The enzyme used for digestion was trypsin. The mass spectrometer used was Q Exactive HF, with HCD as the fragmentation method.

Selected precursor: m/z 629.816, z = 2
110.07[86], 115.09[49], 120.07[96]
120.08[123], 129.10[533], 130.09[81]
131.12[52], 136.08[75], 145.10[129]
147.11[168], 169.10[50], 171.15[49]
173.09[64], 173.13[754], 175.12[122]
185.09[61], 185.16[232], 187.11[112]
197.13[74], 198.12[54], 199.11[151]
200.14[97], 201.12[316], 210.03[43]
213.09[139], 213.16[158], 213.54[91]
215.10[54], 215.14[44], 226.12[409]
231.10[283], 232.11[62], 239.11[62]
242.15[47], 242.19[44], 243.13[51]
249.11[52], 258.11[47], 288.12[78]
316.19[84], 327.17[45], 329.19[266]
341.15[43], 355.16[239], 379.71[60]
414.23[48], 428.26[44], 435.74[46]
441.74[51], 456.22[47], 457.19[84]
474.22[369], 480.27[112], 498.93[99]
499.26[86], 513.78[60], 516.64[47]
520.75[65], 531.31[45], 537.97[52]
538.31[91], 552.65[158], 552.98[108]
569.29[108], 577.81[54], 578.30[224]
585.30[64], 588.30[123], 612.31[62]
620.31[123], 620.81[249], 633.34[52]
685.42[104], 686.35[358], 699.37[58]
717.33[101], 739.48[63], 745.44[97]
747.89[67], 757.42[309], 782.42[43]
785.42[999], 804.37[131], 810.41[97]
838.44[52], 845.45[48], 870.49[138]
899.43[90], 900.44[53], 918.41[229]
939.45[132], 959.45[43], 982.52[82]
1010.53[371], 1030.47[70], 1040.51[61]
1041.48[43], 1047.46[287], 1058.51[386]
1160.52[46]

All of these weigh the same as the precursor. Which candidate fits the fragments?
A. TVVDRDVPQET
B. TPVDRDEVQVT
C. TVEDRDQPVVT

It is A, TVVDRDVPQET.

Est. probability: 99%
Peak labels:
- 785.42: b7
- 173.13: a2
- 1058.51: y9
- 1010.53: b9
- 474.22: y4
- 686.35: b6
- 201.12: b2
- 757.42: a7
- 231.10: y2-H2O
- 355.16: internal-PQE
- 120.07: y1
- 457.19: y4-NH3
- 520.75: y9-H2O++
- 1040.51: y9-H2O
- 249.11: y2
- 441.74: b8++
- 1041.48: y9-NH3
- 959.45: y8